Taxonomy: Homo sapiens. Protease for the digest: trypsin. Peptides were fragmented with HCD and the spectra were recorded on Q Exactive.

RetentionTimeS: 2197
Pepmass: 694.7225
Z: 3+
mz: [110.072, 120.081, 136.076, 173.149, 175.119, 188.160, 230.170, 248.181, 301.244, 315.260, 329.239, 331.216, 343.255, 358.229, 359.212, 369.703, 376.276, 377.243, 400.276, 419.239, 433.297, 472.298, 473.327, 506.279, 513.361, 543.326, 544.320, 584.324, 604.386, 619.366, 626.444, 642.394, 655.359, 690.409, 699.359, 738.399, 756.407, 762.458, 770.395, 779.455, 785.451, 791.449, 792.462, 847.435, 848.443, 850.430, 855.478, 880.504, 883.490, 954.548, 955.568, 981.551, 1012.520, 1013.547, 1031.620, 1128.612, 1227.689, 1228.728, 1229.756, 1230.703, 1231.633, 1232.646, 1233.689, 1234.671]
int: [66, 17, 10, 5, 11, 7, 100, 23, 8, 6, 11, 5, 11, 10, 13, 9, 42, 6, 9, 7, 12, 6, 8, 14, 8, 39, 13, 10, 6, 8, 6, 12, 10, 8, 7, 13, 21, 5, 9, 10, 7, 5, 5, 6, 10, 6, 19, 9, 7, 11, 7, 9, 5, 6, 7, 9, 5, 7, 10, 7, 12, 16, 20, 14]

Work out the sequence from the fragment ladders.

Neutral precursor mass: 2081.146 Da, from m/z 694.7225 at charge 3+.

y series read C-terminus first; origin at water plus a proton (19.018):
y1 175.119: +156.101 = R
y 543.326: +368.207 = an unassigned stretch
y 642.394: +99.068 = V
y 779.455: +137.061 = H
y 880.504: +101.049 = T
y 981.551: +101.047 = T
y 1128.612: +147.061 = F
y 1227.689: +99.077 = V
Spacing between the final y ion and MH+: 854.46 = an unassigned stretch

From a start of one proton (1.007), the b ions read from the N-terminal end:
b1 359.212: +358.205 = E with the terminal +229.16
b3 584.324: +225.112 = perhaps P + Q (order unknown)
b4 655.359: +71.035 = A
b5 756.407: +101.048 = T
b6 855.478: +99.071 = V
b7 954.548: +99.070 = V

Putting the steps together: [TMT6plex]-E<gap 225.112>ATVVFTTHV<gap 368.207>R. This is not a full sequence.

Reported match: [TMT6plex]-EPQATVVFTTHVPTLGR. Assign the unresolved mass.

- PQ: calculated 225.111, observed 225.112
- PTLG: calculated 368.206, observed 368.207
Total: 2081.147 Da calculated, 2081.146 Da from the precursor.

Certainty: 0.99
Peak assignments: Imm-H (110.072); Imm-F (120.081); y1 (175.119); tag ion (230.170); a1 (331.216); b1 (359.212); y5 (543.326); b3 (584.324); y6 (642.394); b4 (655.359); b5-H2O (738.399); b5 (756.407); y7 (779.455); b6 (855.478); y8 (880.504); b7 (954.548); y9 (981.551); y10 (1128.612); y11 (1227.689)